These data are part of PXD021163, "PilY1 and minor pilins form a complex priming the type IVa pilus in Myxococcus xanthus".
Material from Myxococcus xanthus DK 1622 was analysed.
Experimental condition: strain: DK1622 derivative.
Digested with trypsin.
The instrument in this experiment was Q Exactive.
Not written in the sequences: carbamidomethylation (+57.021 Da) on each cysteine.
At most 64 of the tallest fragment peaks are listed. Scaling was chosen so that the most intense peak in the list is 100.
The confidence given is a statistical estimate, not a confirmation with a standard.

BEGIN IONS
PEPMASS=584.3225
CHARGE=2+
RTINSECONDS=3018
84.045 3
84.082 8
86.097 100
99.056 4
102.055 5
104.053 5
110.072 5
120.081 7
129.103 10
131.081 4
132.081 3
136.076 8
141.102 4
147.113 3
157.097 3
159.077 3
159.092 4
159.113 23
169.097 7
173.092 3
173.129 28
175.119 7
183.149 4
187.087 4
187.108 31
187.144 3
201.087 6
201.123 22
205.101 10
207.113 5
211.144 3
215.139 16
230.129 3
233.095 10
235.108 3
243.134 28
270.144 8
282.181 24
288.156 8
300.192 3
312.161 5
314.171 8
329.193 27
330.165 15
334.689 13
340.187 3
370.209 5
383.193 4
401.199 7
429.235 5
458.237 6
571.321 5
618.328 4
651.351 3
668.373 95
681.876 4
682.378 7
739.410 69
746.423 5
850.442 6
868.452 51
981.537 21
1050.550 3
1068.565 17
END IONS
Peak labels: y1 +R (175.119), y3 +GP (329.193), y4 +E (458.237), y5 +L (571.321), y6 +P (668.373), y6(2+) (334.689), y7 +A (739.410), y7(2+) (370.209), y8 +E (868.452), y9 +L (981.537), y10 +S (1068.565), b2 +VS (187.108), b3 +L (300.192), b4 +E (429.235), y6-NH3 (651.351), y8-H2O (850.442), y10-H2O (1050.550), b2-H2O (169.097), b3-H2O (282.181), a2 (159.113), internal-EA-CO (173.092), internal-SL-CO (173.129), internal-PL-CO (183.149), internal-EA (201.087), internal-SL (201.123), internal-PL (211.144), internal-LE-CO (215.139), internal-LE (243.134), internal-LEA (314.171), internal-SLE (330.165), internal-PLE (340.187), imm. E-H2O (84.045), imm. L/I (86.097), imm. E (102.055)
Candidate peptides:
- VSLEAPLEGPR (very high, 99%)
PTMs: none; Molecular formula: C51H86N14O17; Theoretical neutral mass: 1166.6295 Da; Precursor error: +0.8 ppm; Bonds covered: 9 of 10; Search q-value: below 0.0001; Source protein: Peptidase, M16 (Pitrilysin) family (MXAN_1141, Q1DD72); Organism: Myxococcus xanthus; Neutral mass: 1166.630 Da